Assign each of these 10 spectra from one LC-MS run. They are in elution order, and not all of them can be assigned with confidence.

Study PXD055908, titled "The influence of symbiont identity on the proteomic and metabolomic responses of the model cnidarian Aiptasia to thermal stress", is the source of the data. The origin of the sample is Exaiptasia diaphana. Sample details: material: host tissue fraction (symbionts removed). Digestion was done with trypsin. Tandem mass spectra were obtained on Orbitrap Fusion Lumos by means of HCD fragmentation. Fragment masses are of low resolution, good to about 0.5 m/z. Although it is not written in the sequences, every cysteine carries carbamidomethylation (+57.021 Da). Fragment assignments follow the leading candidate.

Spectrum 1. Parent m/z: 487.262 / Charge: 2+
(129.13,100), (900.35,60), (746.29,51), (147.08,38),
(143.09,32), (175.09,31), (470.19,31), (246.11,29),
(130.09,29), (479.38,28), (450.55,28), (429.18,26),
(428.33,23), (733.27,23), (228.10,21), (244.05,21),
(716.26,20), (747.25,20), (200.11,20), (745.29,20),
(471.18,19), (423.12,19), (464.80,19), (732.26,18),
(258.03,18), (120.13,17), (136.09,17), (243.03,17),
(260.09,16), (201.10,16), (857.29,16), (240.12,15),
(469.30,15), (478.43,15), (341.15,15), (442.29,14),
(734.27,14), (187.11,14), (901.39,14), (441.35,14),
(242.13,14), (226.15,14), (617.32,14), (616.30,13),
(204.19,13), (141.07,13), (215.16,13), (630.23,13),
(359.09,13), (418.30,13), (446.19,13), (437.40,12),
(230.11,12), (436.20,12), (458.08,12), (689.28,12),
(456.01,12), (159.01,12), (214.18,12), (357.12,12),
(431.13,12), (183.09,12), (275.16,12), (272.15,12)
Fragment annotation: none
Rank 1: unknown

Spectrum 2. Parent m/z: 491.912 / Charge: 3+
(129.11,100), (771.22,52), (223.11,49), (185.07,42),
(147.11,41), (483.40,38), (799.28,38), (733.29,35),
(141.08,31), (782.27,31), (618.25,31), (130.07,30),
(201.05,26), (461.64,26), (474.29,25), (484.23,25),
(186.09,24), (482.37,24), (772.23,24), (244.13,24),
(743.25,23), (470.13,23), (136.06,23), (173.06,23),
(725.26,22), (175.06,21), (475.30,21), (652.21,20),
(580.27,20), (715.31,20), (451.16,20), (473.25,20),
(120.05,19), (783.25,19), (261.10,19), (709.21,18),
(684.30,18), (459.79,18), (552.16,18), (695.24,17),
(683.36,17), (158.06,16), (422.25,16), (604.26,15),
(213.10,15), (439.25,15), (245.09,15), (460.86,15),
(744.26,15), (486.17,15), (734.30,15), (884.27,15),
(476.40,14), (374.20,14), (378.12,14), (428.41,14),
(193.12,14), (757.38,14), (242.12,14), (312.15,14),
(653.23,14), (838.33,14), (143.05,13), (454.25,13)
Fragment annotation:
- 147.11: y1 +K
- 261.10: y2 +N
- 374.20: y3 +I
- 618.25: y5 +DE
- 193.12: b3^2 +KQQ
- 743.25: b6 +DQD
- 244.13: y2-NH3
- 129.11: b2^2 or y1-H2O
Rank 1: KQQDQDLDEINK 95%
Modified residues: none
Calculated monoisotopic mass: 1472.7107 Da
Explained intensity: 18%
Bonds covered: 6 of 11
From protein: EF-hand domain-containing protein (A0A913Y813)
Location: 16-27
Species: Exaiptasia diaphana

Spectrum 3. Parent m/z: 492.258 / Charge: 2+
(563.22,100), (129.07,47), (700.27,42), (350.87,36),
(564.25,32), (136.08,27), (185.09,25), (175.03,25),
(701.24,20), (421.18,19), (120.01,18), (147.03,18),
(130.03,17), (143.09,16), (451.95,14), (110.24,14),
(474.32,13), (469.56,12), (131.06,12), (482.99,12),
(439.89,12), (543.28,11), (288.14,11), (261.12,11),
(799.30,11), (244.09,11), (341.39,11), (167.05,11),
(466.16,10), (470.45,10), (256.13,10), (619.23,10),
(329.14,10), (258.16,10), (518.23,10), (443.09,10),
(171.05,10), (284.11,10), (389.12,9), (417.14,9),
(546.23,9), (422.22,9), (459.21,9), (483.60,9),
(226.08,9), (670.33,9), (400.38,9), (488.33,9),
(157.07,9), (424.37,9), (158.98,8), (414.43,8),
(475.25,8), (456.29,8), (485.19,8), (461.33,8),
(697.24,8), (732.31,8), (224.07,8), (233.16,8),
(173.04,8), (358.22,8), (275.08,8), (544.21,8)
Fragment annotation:
- 175.03: y1 +R
- 466.16: y3 +YQ
- 563.22: y4 +P
- 700.27: y5 +H
- 350.87: y5^2
- 799.30: y6 +V
- 185.09: b2 +[+42.0106]-AA
- 284.11: b3 +V
- 421.18: b4 +H
- 518.23: b5 +P
- 546.23: y4-NH3
- 167.05: b2-H2O
- 256.13: a3
- 157.07: a2 or y1-H2O
- 136.08: imm. Y
- 564.25: y4 13C
- 701.24: y5 13C
Rank 1: [+42.0106]-AAVHPYQR 90%
Modified residues: acetylation on the N-terminus
Calculated monoisotopic mass: 982.4985 Da
Explained intensity: 43%
Bonds covered: 5 of 7
From protein: Tight junction protein ZO-1-like (A0A913X555)
Location: 2-9
Species: Exaiptasia diaphana

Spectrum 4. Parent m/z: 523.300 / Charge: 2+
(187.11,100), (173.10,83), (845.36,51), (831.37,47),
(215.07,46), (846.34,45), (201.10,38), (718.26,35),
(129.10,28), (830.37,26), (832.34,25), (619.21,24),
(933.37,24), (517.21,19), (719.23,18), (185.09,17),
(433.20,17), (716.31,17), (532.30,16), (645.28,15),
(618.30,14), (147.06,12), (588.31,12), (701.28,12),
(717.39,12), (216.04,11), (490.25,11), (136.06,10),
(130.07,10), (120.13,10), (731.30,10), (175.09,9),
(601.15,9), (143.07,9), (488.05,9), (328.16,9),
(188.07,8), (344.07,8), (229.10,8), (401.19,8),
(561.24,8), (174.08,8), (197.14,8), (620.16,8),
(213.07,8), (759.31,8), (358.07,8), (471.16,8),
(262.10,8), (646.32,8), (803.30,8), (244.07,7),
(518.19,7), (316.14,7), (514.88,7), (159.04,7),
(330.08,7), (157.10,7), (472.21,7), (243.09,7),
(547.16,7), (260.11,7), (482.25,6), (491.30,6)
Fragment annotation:
- 147.06: y1 +K
- 433.20: y5
- 532.30: y6 +V
- 645.28: y7 +L
- 716.31: y8 +A
- 845.36: y9 +E
- 201.10: b2 +TV
- 330.08: b3 +E
- 401.19: b4 +A
- 129.10: y1-H2O
- 187.11: y2-NH3
- 328.16: y4-H2O
- 173.10: a2
- 646.32: y7 13C
Rank 1: TVEALVSAAGK 90%
Modified residues: none
Calculated monoisotopic mass: 1044.5815 Da
Explained intensity: 38%
Bonds covered: 6 of 10

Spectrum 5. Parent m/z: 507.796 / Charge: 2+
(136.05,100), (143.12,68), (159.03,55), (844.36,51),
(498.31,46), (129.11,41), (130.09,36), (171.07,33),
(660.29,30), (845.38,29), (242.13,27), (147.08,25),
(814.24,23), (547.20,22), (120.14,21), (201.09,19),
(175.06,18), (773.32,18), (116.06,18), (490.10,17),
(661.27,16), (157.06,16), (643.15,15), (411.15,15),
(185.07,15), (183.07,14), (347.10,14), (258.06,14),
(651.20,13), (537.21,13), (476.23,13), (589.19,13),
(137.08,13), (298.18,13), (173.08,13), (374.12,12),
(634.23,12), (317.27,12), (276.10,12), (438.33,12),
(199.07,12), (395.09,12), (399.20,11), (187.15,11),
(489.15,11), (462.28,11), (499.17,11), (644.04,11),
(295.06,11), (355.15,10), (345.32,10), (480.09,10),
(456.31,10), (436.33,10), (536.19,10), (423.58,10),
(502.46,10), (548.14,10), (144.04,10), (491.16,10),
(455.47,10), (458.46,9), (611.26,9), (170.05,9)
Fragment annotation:
- 147.08: y1 +K
- 276.10: y2 +E
- 347.10: y3 +A
- 476.23: y4 +E
- 547.20: y5 +A
- 660.29: y6 +L
- 773.32: y7 +L
- 844.36: y8 +A
- 171.07: b2 +AV
- 242.13: b3 +A
- 355.15: b4 +L
- 129.11: y1-H2O
- 258.06: y2-H2O
- 143.12: a2
- 498.31: precursor-H2O^2
- 548.14: y5 13C
- 661.27: y6 13C
- 845.38: y8 13C
Rank 1: AVALLAEAEK 99%
Modified residues: none
Calculated monoisotopic mass: 1013.5757 Da
Explained intensity: 39%
Bonds covered: 8 of 9
From protein: Alpha-soluble NSF attachment protein (A0A913Y4U7)
Location: 7-16
Species: Exaiptasia diaphana

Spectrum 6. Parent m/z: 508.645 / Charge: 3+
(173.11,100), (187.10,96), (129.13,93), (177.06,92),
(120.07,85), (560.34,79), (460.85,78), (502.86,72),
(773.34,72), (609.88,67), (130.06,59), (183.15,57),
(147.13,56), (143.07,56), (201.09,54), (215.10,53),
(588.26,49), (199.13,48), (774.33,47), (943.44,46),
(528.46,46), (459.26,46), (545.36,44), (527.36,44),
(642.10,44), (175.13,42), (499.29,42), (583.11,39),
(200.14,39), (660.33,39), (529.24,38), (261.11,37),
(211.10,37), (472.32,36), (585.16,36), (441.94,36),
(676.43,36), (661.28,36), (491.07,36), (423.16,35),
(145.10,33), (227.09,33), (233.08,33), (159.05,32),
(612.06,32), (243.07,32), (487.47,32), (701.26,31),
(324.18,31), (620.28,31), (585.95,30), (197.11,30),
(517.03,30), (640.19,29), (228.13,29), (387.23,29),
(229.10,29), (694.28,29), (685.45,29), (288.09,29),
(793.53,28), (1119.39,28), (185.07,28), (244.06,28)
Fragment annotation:
- 147.13: y1 +K
- 773.34: y7
- 387.23: y7^2
- 943.44: y9 +GI
- 472.32: y9^2
- 585.16: y11^2 +LI
- 642.10: y12^2 +L
- 460.85: y13^3 +P
- 145.10: b2 +GS
- 502.86: precursor-H2O^3
Rank 1: GSPLLIGISSNKPLK 98%
Modified residues: none
Calculated monoisotopic mass: 1522.9083 Da
Explained intensity: 17%
Bonds covered: 6 of 14

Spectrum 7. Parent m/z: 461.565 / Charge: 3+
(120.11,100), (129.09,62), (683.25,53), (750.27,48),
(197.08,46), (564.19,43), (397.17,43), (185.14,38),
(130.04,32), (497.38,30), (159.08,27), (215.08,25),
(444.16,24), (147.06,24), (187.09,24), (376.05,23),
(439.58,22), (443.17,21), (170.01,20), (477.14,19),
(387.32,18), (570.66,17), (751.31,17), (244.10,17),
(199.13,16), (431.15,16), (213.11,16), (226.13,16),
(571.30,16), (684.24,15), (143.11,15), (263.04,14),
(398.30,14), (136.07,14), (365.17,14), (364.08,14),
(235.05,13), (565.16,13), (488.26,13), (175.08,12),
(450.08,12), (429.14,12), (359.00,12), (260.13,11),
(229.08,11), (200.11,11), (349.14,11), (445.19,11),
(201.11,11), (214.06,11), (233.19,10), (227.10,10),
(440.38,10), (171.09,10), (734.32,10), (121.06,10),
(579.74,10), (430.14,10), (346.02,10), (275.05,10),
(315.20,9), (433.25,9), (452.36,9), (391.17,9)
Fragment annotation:
- 147.06: y1 +K
- 260.13: y2 +I
- 477.14: y4 +GC
- 564.19: y5 +S
- 750.27: y6 +W
- 439.58: y7^2 +K
- 497.38: y8^2 +D
- 570.66: y9^2 +F
- 129.09: y1-H2O
- 215.08: a2
- 120.11: imm. F
- 159.08: imm. W
- 565.16: y5 13C
- 751.31: y6 13C
Rank 1: ELFDKWSGCIK 99%
Modified residues: only the fixed ones
Calculated monoisotopic mass: 1381.6700 Da
Explained intensity: 36%
Bonds covered: 8 of 10
From protein: Uncharacterized protein (A0A913Y9T2)
Location: 162-172
Species: Exaiptasia diaphana

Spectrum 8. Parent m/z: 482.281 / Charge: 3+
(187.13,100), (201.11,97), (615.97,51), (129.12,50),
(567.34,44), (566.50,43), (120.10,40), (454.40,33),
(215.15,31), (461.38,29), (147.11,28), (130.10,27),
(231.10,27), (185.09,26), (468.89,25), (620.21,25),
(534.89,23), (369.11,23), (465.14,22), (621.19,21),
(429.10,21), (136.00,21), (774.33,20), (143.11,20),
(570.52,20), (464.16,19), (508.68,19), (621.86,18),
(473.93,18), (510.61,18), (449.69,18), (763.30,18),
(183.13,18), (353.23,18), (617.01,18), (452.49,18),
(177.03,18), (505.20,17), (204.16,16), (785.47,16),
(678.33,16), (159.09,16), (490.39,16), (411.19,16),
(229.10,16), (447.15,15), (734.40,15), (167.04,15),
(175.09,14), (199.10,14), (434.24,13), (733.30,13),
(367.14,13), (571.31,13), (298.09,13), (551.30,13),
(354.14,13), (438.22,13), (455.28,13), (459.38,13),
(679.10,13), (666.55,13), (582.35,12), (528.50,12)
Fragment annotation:
- 147.11: y1 +K
- 774.33: y7
- 452.49: y8^2 +E
- 508.68: y9^2 +L
- 566.50: y10^2 +D
- 615.97: y11^2 +V
- 215.15: b2 +TI
- 129.12: y1-H2O
- 187.13: a2
- 411.19: b4-H2O or y11^3
Rank 1: TIVDLEGKLDTLK 80%

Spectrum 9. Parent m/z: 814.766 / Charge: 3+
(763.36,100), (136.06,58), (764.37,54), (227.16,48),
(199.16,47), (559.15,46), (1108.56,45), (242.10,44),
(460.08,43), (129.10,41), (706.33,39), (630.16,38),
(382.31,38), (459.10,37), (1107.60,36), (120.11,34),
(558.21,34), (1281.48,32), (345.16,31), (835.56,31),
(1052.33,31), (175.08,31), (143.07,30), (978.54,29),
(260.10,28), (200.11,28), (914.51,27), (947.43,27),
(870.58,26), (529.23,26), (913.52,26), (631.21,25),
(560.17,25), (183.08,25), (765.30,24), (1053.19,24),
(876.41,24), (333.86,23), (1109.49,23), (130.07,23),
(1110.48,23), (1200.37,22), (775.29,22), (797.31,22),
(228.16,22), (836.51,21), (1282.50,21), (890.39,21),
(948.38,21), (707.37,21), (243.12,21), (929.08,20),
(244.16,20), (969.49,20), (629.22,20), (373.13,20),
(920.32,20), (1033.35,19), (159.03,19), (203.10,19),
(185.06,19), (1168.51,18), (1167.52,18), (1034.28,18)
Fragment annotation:
- 913.52: y8
- 1281.48: y12
- 870.58: y16^2
- 978.54: y18^2 +ES
- 1052.33: y19^2 +F
- 1108.56: y20^2 +L
- 227.16: b2 +LL
- 1033.35: b9
- 630.16: b11^2 +KP
- 129.10: y1-H2O
- 969.49: y18-H2O^2
- 199.16: a2
- 876.41: a8
- 120.11: imm. F
- 136.06: imm. Y
- 1282.50: y12 13C
Rank 1: LLLFESSNEKPGTLTNLSSYTK 90%
Modified residues: none
Calculated monoisotopic mass: 2441.2690 Da
Explained intensity: 29%
Bonds covered: 8 of 21
From protein: Heat shock protein 75 kDa, mitochondrial (A0A913XBT8)
Location: 487-508
Species: Exaiptasia diaphana

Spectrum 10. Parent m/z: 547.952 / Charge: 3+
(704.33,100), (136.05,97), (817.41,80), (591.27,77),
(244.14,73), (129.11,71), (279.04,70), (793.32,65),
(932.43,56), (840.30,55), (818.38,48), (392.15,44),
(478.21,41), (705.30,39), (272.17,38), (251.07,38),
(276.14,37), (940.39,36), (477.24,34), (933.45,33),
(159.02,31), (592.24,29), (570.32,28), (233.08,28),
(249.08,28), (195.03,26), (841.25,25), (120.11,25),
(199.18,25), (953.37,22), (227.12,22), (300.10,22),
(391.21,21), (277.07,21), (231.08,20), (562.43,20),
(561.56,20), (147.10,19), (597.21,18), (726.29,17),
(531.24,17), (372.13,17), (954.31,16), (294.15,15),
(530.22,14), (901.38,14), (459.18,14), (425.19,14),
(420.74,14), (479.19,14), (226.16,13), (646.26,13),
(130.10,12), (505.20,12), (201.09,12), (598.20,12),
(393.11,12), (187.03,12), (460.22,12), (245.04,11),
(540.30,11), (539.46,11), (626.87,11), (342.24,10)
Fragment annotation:
- 425.19: y3 +HLR
- 540.30: y4 +D
- 597.21: y5 +G
- 726.29: y6 +E
- 840.30: y7 +N
- 420.74: y7^2
- 953.37: y8 +I
- 477.24: y8^2
- 570.32: y9^2 +W
- 626.87: y10^2 +L
- 505.20: y12^3 +FL
- 372.13: b3-H2O
- 249.08: a2
- 120.11: imm. F
- 159.02: imm. W
- 841.25: y7 13C
- 954.31: y8 13C
Rank 1: EFLLWINEGDHLR 99%
Modified residues: none
Calculated monoisotopic mass: 1640.8311 Da
Explained intensity: 20%
Bonds covered: 9 of 12